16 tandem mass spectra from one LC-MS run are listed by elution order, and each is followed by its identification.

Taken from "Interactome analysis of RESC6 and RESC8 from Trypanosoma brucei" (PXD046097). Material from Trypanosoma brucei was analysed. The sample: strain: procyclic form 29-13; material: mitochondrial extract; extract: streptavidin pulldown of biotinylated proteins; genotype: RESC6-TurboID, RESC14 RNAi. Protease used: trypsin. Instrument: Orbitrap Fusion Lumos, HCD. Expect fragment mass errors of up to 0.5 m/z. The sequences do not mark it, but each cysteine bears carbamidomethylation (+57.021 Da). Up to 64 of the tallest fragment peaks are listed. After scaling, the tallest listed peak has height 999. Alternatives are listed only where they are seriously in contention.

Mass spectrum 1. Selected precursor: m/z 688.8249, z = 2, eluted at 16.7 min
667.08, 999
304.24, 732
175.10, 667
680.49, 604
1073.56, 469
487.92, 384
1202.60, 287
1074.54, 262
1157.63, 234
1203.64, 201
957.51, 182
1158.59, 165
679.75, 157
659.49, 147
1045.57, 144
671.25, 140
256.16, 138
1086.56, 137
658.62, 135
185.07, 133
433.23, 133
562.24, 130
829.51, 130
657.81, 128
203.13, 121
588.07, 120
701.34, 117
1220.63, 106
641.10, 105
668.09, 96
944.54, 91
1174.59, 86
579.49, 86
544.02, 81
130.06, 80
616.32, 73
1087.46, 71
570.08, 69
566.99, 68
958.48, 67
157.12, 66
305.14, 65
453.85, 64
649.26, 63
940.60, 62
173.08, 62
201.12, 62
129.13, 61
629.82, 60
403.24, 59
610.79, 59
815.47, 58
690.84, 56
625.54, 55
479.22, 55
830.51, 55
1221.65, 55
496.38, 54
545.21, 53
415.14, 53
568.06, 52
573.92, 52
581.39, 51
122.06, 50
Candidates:
1. TTAEQQREEER (99%)
Formula: C53H89N19O24
Protein's organism: Trypanosoma brucei
Order not shown by the fragments: A3-E4
Identified fragments: 157.12 y1-H2O, 175.10 y1 or a2, 185.07 b2-H2O, 203.13 b2, 256.16 b3-H2O, 304.24 y2, 403.24 b4, 433.23 y3, 487.92 y7 2+, 562.24 y4, 588.07 y9 2+, 659.49 b6, 679.75 p-H2O 2+, 701.34 y5-NH3, 815.47 b7, 829.51 y6-NH3, 830.51 y6-NH3 isotope, 944.54 b8, 957.51 y7-NH3, 958.48 y7-NH3 isotope, 1045.57 a9, 1073.56 b9, 1074.54 b9 isotope, 1086.56 y8-NH3, 1087.46 y8-NH3 isotope, 1157.63 y9-NH3, 1158.59 y9-NH3 isotope, 1174.59 y9, 1202.60 b10, 1203.64 b10 isotope

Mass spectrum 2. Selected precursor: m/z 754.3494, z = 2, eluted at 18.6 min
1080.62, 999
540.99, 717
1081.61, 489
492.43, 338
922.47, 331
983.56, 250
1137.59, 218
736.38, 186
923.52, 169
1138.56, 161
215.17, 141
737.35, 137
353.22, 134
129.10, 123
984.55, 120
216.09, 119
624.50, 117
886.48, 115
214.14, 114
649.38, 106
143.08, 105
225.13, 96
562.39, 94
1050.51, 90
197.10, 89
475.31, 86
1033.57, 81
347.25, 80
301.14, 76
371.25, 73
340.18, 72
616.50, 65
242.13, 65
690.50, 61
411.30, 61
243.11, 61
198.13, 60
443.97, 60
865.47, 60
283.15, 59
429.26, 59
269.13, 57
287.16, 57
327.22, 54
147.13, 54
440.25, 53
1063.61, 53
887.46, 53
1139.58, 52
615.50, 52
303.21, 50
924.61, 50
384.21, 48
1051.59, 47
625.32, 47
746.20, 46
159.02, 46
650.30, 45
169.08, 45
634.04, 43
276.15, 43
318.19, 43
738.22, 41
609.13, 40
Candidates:
1. ELQSQGESSSGAAEK (99%)
Formula: C59H98N18O28
Protein's organism: Trypanosoma brucei
Order not shown by the fragments: E1-Q3, G11-A12
Identified fragments: 129.10 y1-H2O, 147.13 y1, 215.17 a2, 225.13 b2-H2O, 276.15 y2, 347.25 y3, 353.22 b3-H2O, 371.25 b3, 440.25 b4-H2O, 475.31 y5, 562.39 y6, 615.50 a6, 624.50 y13-H2O 2+, 649.38 y7, 650.30 y7 isotope, 736.38 y8, 865.47 y9, 922.47 y10, 923.52 y10 isotope, 1033.57 b10, 1050.51 y11, 1051.59 y11 isotope, 1137.59 y12, 1138.56 y12 isotope

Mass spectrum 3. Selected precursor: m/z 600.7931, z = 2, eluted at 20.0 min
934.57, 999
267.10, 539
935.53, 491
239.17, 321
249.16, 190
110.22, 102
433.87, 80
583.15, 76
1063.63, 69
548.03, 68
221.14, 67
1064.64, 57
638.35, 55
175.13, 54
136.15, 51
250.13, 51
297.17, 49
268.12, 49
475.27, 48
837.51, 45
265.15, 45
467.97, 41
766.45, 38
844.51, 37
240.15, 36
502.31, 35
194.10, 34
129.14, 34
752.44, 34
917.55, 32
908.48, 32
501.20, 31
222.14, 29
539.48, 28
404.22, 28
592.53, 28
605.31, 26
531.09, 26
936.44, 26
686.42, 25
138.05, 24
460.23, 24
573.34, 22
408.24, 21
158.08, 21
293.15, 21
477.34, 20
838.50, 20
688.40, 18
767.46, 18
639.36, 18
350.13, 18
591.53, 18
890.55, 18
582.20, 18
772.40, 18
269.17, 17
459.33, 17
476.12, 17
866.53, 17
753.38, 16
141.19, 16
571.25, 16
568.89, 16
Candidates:
1. HEPAQYAGTAR (99%)
Formula: C51H77N17O17
Protein's organism: Trypanosoma brucei
Order not shown by the fragments: G8-A10
Identified fragments: 136.15 Y immonium, 158.08 y1-NH3, 175.13 y1, 239.17 a2, 249.16 b2-H2O, 267.10 b2, 404.22 y4, 467.97 y9 2+, 475.27 y5, 476.12 y5 isotope, 638.35 y6, 639.36 y6 isotope, 766.45 y7, 767.46 y7 isotope, 837.51 y8, 838.50 y8 isotope, 917.55 y9-NH3, 934.57 y9, 935.53 y9 isotope, 1063.63 y10, 1064.64 y10 isotope

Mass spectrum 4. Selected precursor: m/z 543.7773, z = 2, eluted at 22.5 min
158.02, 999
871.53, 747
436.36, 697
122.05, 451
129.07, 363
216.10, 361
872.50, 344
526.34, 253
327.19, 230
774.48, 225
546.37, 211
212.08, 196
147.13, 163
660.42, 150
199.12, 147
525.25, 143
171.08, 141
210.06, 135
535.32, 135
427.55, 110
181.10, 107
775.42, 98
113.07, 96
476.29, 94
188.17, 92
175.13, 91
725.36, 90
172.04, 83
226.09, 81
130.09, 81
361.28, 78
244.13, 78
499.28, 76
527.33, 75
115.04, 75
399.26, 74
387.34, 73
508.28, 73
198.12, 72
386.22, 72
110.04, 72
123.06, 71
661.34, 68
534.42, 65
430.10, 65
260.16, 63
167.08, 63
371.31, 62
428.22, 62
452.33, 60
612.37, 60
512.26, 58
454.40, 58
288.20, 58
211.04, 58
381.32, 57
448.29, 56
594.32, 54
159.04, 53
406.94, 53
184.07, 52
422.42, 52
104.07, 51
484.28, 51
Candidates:
1. TNPNDPSTLK (99%)
Formula: C45H75N13O18
Protein's organism: Trypanosoma brucei
Order not shown by the fragments: T1-N2, D5-P6
Identified fragments: 129.07 y1-H2O, 147.13 y1, 188.17 a2, 198.12 b2-H2O, 199.12 b2-NH3, 216.10 b2, 260.16 y2, 361.28 y3, 399.26 a4, 436.36 y8 2+, 448.29 y4, 525.25 b5-NH3, 660.42 y6, 661.34 y6 isotope, 774.48 y7, 775.42 y7 isotope, 871.53 y8, 872.50 y8 isotope

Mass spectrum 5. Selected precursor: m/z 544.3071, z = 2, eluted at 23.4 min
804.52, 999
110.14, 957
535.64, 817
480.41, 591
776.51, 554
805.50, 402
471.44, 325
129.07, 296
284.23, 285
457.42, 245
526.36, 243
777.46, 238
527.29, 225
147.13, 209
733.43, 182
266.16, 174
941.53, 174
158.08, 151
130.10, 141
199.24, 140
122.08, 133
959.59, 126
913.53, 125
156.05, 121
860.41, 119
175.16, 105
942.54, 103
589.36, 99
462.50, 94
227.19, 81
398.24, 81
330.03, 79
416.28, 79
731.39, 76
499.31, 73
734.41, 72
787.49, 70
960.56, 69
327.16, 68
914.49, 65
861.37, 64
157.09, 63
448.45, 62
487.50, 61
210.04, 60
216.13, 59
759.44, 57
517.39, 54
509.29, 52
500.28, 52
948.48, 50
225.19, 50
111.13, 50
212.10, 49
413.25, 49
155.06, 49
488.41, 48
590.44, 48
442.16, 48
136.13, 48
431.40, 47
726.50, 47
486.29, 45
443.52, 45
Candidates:
1. RLATFSGAHK (99%)
Formula: C48H78N16O13
Protein's organism: Trypanosoma brucei
Order not shown by the fragments: R1-T4, S6-G7
Identified fragments: 110.14 H immonium, 129.07 a1 or y1-H2O, 147.13 y1, 266.16 y2-H2O, 284.23 y2, 442.16 b4, 457.42 y9-H2O 2+, 471.44 b9 2+, 499.31 y5, 535.64 p-H2O 2+, 589.36 b5, 590.44 b5 isotope, 733.43 b7, 734.41 b7 isotope, 776.51 a8, 787.49 b8-NH3, 804.52 b8, 805.50 b8 isotope, 913.53 y9-H2O or a9, 941.53 b9, 942.54 b9 isotope

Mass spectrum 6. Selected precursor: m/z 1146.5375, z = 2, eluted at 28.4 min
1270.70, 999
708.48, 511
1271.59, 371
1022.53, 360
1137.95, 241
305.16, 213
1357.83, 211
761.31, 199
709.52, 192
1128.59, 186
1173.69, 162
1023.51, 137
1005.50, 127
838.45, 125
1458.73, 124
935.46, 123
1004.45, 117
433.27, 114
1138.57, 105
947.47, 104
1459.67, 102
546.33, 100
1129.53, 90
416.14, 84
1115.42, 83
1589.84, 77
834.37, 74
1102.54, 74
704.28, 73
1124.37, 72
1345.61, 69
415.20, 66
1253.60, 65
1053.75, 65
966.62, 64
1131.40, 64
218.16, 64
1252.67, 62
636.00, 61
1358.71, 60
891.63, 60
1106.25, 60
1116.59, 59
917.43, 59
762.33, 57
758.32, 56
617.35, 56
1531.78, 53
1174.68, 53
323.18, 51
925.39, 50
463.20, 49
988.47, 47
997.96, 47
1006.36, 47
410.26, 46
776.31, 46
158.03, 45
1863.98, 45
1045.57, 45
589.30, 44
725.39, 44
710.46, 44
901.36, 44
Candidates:
1. KTAQCNMTSPPEGEGSAIQSAK (99%)
Formula: C92H154N28O36S2
Protein's organism: Trypanosoma brucei
Order not shown by the fragments: K1-Q4, P11-E12, G13-E14, A21-K22
Identified fragments: 218.16 y2, 305.16 y3, 415.20 y4-H2O, 433.27 y4, 546.33 y5, 589.30 b5, 617.35 y6, 636.00 y13 2+, 704.28 y7, 761.31 y8, 762.33 y8 isotope, 834.37 b7, 838.45 b16 2+, 917.43 b8-H2O, 935.46 b8, 947.47 y10, 1004.45 b9-H2O, 1005.50 b9-NH3, 1006.36 b9-NH3 isotope, 1022.53 b9, 1023.51 b9 isotope, 1102.54 b10-NH3, 1173.69 y12, 1174.68 y12 isotope, 1252.67 y13-H2O, 1253.60 y13-NH3, 1270.70 y13, 1271.59 y13 isotope, 1345.61 b12, 1357.83 y14, 1358.71 y14 isotope, 1458.73 y15, 1459.67 y15 isotope, 1531.78 b14, 1589.84 y16, 1863.98 y18

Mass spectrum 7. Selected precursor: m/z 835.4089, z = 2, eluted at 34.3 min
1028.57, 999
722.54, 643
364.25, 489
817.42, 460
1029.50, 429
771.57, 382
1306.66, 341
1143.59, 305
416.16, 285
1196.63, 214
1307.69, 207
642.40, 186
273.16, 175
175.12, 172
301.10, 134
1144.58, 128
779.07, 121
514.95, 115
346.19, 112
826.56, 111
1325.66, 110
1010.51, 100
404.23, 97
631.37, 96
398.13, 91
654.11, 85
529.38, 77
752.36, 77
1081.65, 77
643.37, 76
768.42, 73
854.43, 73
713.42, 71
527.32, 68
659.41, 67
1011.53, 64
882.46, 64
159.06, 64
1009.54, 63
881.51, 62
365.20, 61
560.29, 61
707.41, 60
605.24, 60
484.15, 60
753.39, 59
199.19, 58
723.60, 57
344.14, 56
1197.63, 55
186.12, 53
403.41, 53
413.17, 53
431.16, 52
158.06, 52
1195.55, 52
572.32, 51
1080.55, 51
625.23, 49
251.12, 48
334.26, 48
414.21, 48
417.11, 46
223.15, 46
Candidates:
1. LLHYDPYHNINDR (99%)
Formula: C75H108N22O22
Protein's organism: Trypanosoma brucei
Order not shown by the fragments: P6-Y7, N9-I10, N11-D12
Identified fragments: 158.06 y1-NH3, 175.12 y1, 199.19 a2, 273.16 y2-NH3, 346.19 b3-H2O, 364.25 b3, 365.20 b3 isotope, 404.23 y3, 514.95 y8 2+, 527.32 b4, 572.32 y9 2+, 631.37 y5, 642.40 b5, 643.37 b5 isotope, 654.11 y10 2+, 713.42 y11-H2O 2+, 722.54 y11 2+, 768.42 y6, 779.07 y12 2+, 826.56 p-H2O 2+, 1010.51 y8-H2O, 1028.57 y8, 1029.50 y8 isotope, 1143.59 y9, 1144.58 y9 isotope, 1306.66 y10, 1307.69 y10 isotope

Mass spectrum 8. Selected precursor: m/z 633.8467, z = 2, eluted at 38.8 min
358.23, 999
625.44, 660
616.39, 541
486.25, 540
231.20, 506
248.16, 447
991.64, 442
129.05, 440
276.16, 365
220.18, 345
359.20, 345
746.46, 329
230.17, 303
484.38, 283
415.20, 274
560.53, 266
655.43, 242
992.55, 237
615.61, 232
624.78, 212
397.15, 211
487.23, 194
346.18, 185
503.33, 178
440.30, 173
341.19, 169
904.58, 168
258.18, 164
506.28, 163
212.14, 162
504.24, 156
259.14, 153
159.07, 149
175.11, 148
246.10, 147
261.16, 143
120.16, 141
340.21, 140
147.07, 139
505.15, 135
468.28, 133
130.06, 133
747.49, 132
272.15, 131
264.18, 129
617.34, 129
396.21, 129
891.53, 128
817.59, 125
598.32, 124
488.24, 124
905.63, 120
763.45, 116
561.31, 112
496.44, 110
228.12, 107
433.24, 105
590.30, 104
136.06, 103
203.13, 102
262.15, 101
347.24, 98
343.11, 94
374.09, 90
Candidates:
1. QFSSALFKPNK (99%)
Formula: C59H91N15O16
Protein's organism: Trypanosoma brucei
Order not shown by the fragments: Q1-F2, L6-F7
Identified fragments: 120.16 F immonium, 129.05 y1-H2O, 147.07 y1, 248.16 a2, 258.18 b2-H2O, 261.16 y2, 276.16 b2, 340.21 y3-H2O, 341.19 y3-NH3, 346.18 b3-NH3, 358.23 y3, 359.20 y3 isotope, 433.24 b4-NH3, 468.28 y4-H2O, 486.25 y4, 487.23 y4 isotope, 496.44 y9 2+, 503.33 b5-H2O, 616.39 y5-NH3 or b6-H2O, 624.78 p-H2O 2+, 746.46 y6, 747.49 y6 isotope, 763.45 b7-H2O, 817.59 y7, 891.53 b8-H2O, 904.58 y8, 905.63 y8 isotope, 991.64 y9, 992.55 y9 isotope

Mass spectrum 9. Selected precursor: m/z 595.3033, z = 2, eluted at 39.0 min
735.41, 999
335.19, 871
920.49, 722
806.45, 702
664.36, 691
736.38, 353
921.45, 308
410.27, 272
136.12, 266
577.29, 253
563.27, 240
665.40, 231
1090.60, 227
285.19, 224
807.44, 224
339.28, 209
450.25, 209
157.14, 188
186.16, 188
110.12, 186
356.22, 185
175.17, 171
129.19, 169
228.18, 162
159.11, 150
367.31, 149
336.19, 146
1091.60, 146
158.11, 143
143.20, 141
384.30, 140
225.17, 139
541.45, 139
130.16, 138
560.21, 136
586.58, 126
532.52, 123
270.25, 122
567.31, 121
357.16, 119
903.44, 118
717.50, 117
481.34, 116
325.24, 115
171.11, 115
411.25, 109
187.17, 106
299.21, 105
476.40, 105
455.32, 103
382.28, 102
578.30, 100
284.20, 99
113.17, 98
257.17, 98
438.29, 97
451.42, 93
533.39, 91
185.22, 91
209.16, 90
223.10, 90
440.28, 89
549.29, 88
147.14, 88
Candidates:
1. VGLNAATLDCR (99%)
Formula: C48H84N16O17S
Protein's organism: Trypanosoma brucei
Order not shown by the fragments: none
Identified fragments: 129.19 a2, 157.14 b2, 175.17 y1, 270.25 b3, 335.19 y2, 356.22 a4, 367.31 b4-NH3, 384.30 b4, 438.29 b5-NH3, 450.25 y3, 455.32 b5, 563.27 y4, 586.58 p-H2O 2+, 664.36 y5, 665.40 y5 isotope, 735.41 y6, 736.38 y6 isotope, 806.45 y7, 807.44 y7 isotope, 903.44 y8-NH3, 920.49 y8, 921.45 y8 isotope, 1090.60 y10, 1091.60 y10 isotope

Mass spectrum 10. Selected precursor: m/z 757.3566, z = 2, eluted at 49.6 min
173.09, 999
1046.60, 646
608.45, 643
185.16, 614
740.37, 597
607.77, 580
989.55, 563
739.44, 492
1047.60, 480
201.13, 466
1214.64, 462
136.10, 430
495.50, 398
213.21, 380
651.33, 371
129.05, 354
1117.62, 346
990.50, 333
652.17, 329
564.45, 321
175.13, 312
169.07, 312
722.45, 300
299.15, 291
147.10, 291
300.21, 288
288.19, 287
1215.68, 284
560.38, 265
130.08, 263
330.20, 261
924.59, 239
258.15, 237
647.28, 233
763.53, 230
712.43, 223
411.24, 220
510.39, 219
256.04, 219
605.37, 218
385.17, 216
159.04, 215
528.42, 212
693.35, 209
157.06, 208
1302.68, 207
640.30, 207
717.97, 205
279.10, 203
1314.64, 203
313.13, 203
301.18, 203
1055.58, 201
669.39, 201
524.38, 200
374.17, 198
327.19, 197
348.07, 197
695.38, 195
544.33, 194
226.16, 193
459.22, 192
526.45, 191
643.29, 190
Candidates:
1. TVEEMYNCLVQK (99%)
Formula: C64H104N16O22S2
Protein's organism: Trypanosoma brucei
Order not shown by the fragments: T1-V2, Y6-N7, C8-L9, V10-Q11
Identified fragments: 129.05 y1-H2O, 136.10 Y immonium, 147.10 y1, 173.09 a2, 201.13 b2, 258.15 y2-NH3, 330.20 b3, 374.17 y3, 459.22 b4, 528.42 y8 2+, 647.28 y5, 924.59 y7, 1055.58 y8

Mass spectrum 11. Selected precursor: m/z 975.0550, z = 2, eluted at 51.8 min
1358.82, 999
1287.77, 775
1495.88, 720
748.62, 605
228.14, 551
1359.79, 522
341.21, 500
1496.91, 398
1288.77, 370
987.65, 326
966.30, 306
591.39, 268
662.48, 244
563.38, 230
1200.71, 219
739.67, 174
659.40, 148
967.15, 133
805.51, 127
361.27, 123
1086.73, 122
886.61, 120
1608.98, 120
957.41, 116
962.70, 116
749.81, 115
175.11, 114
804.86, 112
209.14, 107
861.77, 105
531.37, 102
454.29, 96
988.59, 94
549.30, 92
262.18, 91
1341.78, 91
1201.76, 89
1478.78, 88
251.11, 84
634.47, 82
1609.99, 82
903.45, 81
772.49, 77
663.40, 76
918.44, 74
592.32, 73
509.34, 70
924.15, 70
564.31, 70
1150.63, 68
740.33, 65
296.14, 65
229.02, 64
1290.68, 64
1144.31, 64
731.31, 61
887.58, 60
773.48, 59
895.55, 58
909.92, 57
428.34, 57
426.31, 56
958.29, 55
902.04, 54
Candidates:
1. LNILHASNVTNIQGIVSR (99%)
Formula: C84H145N27O26
Protein's organism: Trypanosoma brucei
Order not shown by the fragments: G14-I15
Identified fragments: 175.11 y1, 228.14 b2, 262.18 y2, 341.21 b3, 361.27 y3, 426.31 a4, 454.29 b4, 531.37 y5, 563.38 a5, 591.39 b5, 592.32 b5 isotope, 634.47 a6, 659.40 y6, 662.48 b6, 663.40 b6 isotope, 739.67 y14-H2O 2+, 748.62 y14 2+, 772.49 y7, 861.77 y16 2+, 886.61 y8, 887.58 y8 isotope, 918.44 y17 2+, 962.70 b9, 966.30 p-H2O 2+, 987.65 y9, 988.59 y9 isotope, 1086.73 y10, 1200.71 y11, 1201.76 y11 isotope, 1287.77 y12, 1288.77 y12 isotope, 1290.68 b12, 1341.78 y13-NH3, 1358.82 y13, 1359.79 y13 isotope, 1478.78 y14-NH3, 1495.88 y14, 1496.91 y14 isotope, 1608.98 y15, 1609.99 y15 isotope

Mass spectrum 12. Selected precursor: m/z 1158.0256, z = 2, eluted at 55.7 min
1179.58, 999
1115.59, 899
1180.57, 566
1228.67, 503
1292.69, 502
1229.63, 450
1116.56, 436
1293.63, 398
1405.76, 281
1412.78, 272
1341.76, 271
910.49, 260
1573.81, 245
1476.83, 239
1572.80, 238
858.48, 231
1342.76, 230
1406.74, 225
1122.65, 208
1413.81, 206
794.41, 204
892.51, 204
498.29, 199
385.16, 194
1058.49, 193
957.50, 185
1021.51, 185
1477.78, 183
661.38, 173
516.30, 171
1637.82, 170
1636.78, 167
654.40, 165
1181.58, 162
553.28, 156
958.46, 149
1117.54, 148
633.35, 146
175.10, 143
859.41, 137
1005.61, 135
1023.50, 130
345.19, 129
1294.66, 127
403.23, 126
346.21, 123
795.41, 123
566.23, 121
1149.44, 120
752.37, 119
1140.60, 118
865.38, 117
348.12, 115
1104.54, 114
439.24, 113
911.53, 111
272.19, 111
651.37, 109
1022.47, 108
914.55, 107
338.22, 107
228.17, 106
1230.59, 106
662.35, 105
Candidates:
1. IGTEDYCALLGTYGM[Oxidation]TSQYR (99%)
Formula: C99H151N25O35S2
Protein's organism: Trypanosoma brucei
Order not shown by the fragments: I1-T3, E4-D5, G14-M15, S17-Q18
Identified fragments: 175.10 y1, 272.19 b3, 338.22 y2, 498.29 b5-H2O, 516.30 b5, 553.28 y4, 651.37 a6, 654.40 y5, 661.38 b6-H2O, 858.48 y7, 859.41 y7 isotope, 892.51 b8-H2O, 910.49 b8, 911.53 b8 isotope, 1005.61 b9-H2O, 1021.51 y8, 1022.47 y8 isotope, 1023.50 b9, 1104.54 y9-H2O, 1122.65 y9, 1179.58 y10, 1180.57 y10 isotope, 1292.69 y11, 1293.63 y11 isotope, 1405.76 y12, 1406.74 y12 isotope, 1476.83 y13, 1477.78 y13 isotope, 1636.78 y14, 1637.82 y14 isotope

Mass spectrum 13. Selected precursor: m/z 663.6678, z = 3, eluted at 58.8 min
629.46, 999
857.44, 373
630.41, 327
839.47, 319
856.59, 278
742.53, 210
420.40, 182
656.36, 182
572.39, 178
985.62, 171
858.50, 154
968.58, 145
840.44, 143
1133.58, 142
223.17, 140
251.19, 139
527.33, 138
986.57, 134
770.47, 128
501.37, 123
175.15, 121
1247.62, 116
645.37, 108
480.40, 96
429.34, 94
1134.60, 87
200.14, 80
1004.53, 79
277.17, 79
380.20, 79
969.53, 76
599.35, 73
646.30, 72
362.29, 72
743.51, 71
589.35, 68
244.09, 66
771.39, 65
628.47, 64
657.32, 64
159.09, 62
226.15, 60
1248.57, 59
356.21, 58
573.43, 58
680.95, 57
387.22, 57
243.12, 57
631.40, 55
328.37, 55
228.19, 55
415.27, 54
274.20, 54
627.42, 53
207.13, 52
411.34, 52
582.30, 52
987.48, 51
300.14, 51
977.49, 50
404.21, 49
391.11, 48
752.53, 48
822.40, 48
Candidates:
1. HIEFENSFENLGANLVR (99%)
Formula: C88H133N25O28
Protein's organism: Trypanosoma brucei
Order not shown by the fragments: H1-I2
Identified fragments: 175.15 y1, 223.17 a2, 251.19 b2, 274.20 y2, 362.29 b3-H2O, 380.20 b3, 387.22 y3, 501.37 y4, 527.33 b4, 572.39 y5, 573.43 y5 isotope, 629.46 y6, 630.41 y6 isotope, 656.36 b5, 657.32 b5 isotope, 680.95 b11 2+, 742.53 y7, 743.51 y7 isotope, 770.47 b6, 771.39 b6 isotope, 839.47 b7-H2O, 856.59 y8, 857.44 b7, 968.58 y9-NH3, 969.53 y9-NH3 isotope, 985.62 y9, 986.57 y9 isotope, 1004.53 b8, 1133.58 b9, 1134.60 b9 isotope, 1247.62 b10, 1248.57 b10 isotope

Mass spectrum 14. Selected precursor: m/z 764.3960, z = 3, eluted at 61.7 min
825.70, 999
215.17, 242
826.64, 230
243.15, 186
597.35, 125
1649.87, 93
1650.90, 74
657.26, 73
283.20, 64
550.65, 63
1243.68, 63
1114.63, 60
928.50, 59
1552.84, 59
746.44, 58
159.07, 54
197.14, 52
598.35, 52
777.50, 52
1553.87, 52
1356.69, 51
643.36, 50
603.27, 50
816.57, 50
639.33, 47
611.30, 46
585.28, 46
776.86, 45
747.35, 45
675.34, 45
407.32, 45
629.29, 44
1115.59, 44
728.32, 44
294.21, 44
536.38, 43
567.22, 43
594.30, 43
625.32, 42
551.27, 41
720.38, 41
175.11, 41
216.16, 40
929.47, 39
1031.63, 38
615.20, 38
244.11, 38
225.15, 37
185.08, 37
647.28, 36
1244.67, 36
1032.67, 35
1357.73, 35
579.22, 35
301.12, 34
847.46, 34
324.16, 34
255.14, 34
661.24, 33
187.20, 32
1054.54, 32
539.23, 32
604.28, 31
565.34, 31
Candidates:
1. ELVGGSVPPVLEWSEDHSVVR (99%)
Formula: C102H159N27O33
Protein's organism: Trypanosoma brucei
Order not shown by the fragments: E1-L2, V3-V7, S14-D16, H17-S18
Identified fragments: 159.07 W immonium, 175.11 y1, 187.20 y3 2+, 215.17 a2, 225.15 b2-H2O, 243.15 b2, 324.16 b3-H2O, 597.35 y5, 598.35 y5 isotope, 728.32 y12 2+, 776.86 y13 2+, 825.70 y14 2+, 928.50 y8, 929.47 y8 isotope, 1114.63 y9, 1115.59 y9 isotope, 1243.68 y10, 1244.67 y10 isotope, 1356.69 y11, 1357.73 y11 isotope, 1552.84 y13, 1553.87 y13 isotope, 1649.87 y14, 1650.90 y14 isotope

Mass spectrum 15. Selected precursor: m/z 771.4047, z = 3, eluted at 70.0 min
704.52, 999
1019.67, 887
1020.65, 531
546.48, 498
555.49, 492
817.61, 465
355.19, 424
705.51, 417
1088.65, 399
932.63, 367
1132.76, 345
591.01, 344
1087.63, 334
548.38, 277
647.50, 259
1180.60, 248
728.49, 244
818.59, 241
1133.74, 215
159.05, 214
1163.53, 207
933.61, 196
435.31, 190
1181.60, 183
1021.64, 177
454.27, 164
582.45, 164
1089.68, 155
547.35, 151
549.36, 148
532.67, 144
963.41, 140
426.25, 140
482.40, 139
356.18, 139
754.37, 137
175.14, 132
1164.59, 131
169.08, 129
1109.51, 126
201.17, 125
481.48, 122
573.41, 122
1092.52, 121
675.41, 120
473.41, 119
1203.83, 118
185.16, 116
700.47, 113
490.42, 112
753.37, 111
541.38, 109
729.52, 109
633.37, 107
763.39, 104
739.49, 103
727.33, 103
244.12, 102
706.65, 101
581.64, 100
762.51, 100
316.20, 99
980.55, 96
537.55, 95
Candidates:
1. QSPHLESSNEALSDIGVLFLR (99%)
Formula: C101H162N28O34
Protein's organism: Trypanosoma brucei
Order not shown by the fragments: Q1-N9, F19-L20
Identified fragments: 175.14 y1, 435.31 y3, 546.48 b10-H2O 2+, 548.38 y4, 555.49 b10 2+, 591.01 b11 2+, 647.50 y5, 675.41 b6-NH3, 704.52 y6, 705.51 y6 isotope, 739.49 b14-H2O 2+, 817.61 y7, 818.59 y7 isotope, 932.63 y8, 933.61 y8 isotope, 980.55 b9, 1019.67 y9, 1020.65 y9 isotope, 1092.52 y20 2+ or b10-NH3, 1109.51 b10, 1132.76 y10, 1133.74 y10 isotope, 1180.60 b11, 1181.60 b11 isotope, 1203.83 y11

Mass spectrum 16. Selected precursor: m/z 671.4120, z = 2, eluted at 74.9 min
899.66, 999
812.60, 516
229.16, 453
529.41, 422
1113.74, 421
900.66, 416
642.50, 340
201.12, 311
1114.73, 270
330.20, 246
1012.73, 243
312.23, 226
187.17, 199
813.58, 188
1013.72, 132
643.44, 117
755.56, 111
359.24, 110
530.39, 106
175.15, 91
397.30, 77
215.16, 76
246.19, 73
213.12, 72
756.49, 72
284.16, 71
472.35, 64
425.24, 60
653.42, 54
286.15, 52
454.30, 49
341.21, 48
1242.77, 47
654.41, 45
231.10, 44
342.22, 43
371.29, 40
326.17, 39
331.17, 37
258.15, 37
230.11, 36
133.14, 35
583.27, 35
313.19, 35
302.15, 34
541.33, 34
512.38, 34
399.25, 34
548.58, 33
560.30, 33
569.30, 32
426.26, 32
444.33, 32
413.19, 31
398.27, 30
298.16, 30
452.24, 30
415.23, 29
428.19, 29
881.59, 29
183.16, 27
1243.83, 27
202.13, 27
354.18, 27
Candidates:
1. VETLSGLIGIIAR (99%)
Formula: C60H108N16O18
Protein's organism: Trypanosoma brucei
Order not shown by the fragments: none
Identified fragments: 175.15 y1, 201.12 a2, 229.16 b2, 246.19 y2, 302.15 a3, 312.23 b3-H2O, 330.20 b3, 341.21 y3-H2O, 359.24 y3, 415.23 a4, 425.24 b4-H2O, 454.30 y4-H2O, 472.35 y4, 529.41 y5, 569.30 b6-H2O, 642.50 y6, 643.44 y6 isotope, 755.56 y7, 812.60 y8, 881.59 y9-H2O, 899.66 y9, 900.66 y9 isotope, 1012.73 y10, 1013.72 y10 isotope, 1113.74 y11, 1114.73 y11 isotope, 1242.77 y12, 1243.83 y12 isotope